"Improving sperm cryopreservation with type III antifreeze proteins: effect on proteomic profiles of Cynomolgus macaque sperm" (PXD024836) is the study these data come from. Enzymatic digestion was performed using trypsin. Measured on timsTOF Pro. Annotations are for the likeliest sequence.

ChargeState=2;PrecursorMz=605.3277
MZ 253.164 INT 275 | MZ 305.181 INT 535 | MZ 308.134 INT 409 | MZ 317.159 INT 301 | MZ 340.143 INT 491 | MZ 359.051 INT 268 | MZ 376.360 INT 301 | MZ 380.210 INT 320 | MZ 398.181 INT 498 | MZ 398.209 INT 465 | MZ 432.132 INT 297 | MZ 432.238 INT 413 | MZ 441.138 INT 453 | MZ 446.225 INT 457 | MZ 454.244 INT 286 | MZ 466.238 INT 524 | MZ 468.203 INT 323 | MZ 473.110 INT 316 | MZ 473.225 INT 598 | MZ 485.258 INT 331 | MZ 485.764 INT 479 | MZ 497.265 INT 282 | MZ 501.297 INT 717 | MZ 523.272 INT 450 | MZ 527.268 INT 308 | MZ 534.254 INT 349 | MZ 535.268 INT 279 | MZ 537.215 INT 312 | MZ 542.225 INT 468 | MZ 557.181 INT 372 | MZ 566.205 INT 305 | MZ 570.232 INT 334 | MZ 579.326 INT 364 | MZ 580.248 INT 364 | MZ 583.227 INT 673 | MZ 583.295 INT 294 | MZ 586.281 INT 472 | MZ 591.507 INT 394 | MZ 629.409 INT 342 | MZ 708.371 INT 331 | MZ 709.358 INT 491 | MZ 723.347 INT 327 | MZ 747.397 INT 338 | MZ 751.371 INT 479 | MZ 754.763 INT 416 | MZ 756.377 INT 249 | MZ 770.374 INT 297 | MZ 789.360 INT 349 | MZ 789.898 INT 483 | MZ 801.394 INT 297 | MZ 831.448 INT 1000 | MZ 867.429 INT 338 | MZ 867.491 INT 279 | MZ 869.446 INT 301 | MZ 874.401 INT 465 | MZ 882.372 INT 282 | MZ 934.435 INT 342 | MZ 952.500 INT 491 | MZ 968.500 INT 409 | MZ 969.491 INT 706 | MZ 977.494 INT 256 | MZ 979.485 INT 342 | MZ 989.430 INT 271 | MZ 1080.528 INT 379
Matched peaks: 305.181 (y3 +GTK) | 501.297 (y5 +PV) | 629.409 (y6 +K) | 831.448 (y8 +SD) | 968.500 (y9 +H) | 466.238 (b4) | 709.358 (b6 +DK) | 523.272 (b10-H2O++)
Possible identities:
- LQHSDKPVGTK	0.98
Theoretical neutral mass: 1208.6513 Da
Error: -8.7 ppm
Explained intensity: 18%
Neutral mass: 1208.641 Da
Cleavage: one end was not made by the enzyme
Residues the ladder does not order: L1-Q2, P7-V8, G9-K11